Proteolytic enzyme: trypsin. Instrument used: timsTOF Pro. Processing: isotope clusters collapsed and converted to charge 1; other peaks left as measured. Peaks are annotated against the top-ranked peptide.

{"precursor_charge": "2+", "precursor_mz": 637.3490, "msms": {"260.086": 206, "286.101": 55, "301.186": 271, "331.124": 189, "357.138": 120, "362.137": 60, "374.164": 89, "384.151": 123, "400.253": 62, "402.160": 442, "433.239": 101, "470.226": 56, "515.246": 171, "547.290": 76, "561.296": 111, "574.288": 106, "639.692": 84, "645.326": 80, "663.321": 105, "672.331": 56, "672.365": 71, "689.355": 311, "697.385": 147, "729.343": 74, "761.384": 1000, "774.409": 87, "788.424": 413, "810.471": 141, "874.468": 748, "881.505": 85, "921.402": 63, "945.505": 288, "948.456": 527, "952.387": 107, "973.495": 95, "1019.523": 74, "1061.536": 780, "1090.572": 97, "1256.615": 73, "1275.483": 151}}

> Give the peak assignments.
* 433.24 = y4
* 561.30 = y5 +Q
* 689.36 = y6 +Q
* 788.42 = y7 +V
* 948.46 = y8 +C(cam)
* 1061.54 = y9 +I
* 672.33 = y6-17

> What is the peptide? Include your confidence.
IVIC(cam)VQQTANK 99%

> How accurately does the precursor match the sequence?
We calculate m/z 637.3503, so the error is -2.0 ppm.

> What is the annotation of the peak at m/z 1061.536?
m/z 1061.536 represents y9, namely the last 9 residues (ICVQQTANK), charge 1+.